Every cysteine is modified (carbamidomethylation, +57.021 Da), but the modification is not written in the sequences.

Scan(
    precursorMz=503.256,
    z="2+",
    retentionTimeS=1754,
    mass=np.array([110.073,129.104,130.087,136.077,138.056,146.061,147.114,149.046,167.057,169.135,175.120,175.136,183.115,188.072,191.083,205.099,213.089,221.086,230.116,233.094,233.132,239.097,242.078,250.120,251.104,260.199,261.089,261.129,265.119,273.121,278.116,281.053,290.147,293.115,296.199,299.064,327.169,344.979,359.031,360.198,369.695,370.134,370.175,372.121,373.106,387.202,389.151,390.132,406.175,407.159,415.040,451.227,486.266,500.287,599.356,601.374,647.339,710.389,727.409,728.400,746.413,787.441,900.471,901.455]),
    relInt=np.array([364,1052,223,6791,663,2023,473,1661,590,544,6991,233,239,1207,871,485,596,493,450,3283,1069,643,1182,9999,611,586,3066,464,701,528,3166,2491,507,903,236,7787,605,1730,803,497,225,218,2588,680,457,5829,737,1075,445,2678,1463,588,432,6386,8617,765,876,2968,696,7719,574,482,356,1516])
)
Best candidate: NYQ[+0.9840]VLPDR, probability 0.99
PTMs: deamidation on Q3; Elemental formula: C44H68N12O15; Theoretical neutral mass: 1004.4927 Da; Explained intensity: 62%; Protein: tRNA (adenine(58)-N(1))-methyltransferase non-catalytic subunit TRM6 (TRMT6, Q9UJA5); Protein positions: 432-439; Order not fixed by the main ion series: N1-Y2
Ions assigned:
250.120  a2
599.356  y5
728.400  y6
175.120  y1
136.077  Imm-Y
500.287  y4
387.202  y3
278.116  b2
261.089  b2-17
710.389  y6-18
407.159  b3
370.175  y3-17
390.132  b3-17
293.115  int. YQ[+0.9840]
389.151  b3-18
265.119  int. YQ[+0.9840]-28
213.089  int. PD
273.121  y2-17
290.147  y2

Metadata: The sample was prepared from Homo sapiens. Peptides were produced with trypsin as the protease. Fragment ions were generated by HCD.